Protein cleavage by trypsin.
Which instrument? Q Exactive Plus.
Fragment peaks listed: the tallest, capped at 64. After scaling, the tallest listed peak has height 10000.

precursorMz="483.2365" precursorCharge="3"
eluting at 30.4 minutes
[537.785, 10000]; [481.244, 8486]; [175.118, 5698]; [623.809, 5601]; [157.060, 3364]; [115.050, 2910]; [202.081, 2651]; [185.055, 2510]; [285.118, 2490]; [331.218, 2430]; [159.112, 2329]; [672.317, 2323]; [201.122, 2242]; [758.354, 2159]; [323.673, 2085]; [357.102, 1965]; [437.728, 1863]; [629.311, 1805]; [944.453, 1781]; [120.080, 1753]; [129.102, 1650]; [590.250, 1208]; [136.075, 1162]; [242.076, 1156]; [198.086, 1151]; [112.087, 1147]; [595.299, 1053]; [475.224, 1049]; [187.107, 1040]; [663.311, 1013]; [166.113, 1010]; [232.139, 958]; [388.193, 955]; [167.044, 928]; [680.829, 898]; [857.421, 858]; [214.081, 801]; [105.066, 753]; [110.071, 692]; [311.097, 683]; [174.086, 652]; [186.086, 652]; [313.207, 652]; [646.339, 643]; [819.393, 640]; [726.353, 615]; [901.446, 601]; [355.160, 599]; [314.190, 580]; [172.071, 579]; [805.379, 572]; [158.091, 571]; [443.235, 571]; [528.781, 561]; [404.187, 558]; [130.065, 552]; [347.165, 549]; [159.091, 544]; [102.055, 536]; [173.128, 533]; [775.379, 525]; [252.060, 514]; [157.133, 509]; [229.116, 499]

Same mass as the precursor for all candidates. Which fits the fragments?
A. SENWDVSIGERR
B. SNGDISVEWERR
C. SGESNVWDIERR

B: SNGDISVEWERR. Matching the b and y ions to the spectrum gives 4 for A, 14 for B and 5 for C.

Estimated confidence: 0.99
Annotated peaks:
mz,ion
175.118,y1
331.218,y2
166.113,y2++
646.339,y4
323.673,y4++
775.379,y5
388.193,y5++
437.728,y6++
481.244,y7++
537.785,y8++
595.299,y9++
623.809,y10++
680.829,y11++
202.081,b2
158.091,y1-NH3
313.207,y2-H2O
314.190,y2-NH3
443.235,y3-NH3
629.311,y4-NH3
758.354,y5-NH3
857.421,y6-NH3
944.453,y7-NH3
528.781,y8-H2O++
672.317,y11-NH3++
185.055,b2-NH3
242.076,b3-NH3
357.102,b4-NH3
174.086,a2
159.112,int. SV-CO
172.071,int. NG
173.128,int. IS-CO
187.107,int. SV
201.122,int. IS
229.116,int. DI
102.055,Imm-E
112.087,Imm-R-NH3
159.091,Imm-W